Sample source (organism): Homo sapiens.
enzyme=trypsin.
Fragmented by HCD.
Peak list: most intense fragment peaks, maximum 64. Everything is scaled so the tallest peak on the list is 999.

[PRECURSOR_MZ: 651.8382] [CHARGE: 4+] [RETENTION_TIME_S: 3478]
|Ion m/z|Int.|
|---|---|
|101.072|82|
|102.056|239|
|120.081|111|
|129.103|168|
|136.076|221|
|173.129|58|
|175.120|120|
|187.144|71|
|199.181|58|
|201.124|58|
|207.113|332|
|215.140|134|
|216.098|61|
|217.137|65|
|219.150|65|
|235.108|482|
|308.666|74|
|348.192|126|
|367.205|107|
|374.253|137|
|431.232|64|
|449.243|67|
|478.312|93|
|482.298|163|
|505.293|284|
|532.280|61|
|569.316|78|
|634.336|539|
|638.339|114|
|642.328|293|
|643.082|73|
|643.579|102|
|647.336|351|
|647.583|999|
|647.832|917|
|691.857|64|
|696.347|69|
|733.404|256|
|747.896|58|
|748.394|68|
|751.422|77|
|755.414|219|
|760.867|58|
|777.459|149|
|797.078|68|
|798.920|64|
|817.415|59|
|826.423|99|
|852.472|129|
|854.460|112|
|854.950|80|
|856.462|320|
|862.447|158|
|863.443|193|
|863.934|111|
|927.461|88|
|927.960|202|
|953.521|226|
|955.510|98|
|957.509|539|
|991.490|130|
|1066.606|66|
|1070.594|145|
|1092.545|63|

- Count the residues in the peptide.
  It contains 22 residues.

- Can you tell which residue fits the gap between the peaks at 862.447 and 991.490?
  The two peaks differ by 129.043; this matches glutamate (E), residue mass 129.043.

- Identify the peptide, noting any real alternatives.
  QSLEEQKKLEGELTEEVEMAKR
Estimated confidence: very high, 99%

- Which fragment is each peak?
  101.072 a1, 102.056 imm E, 173.129 int(SL-CO), 175.120 y1, 187.144 int(LT-CO), 201.124 int(SL), 215.140 int(LT), 216.098 b2, 308.666 y5-H2O++, 367.205 y6++, 374.253 y3, 505.293 y4, 634.336 y5, 647.336 precursor-H2O++++, 647.583 precursor-NH3++++, 647.832 precursor-NH3++++ isotope, 696.347 y12++, 733.404 y6, 747.896 b13-H2O++, 748.394 b13-NH3++, 760.867 y13++, 797.078 y20+++, 817.415 y14++, 862.447 y7, 927.461 b16-H2O++, 927.960 b16-NH3++, 991.490 y8, 1092.545 y9

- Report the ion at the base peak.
  m/z 647.583, ion precursor-NH3++++, the whole peptide after loss of ammonia.

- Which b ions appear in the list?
  b2.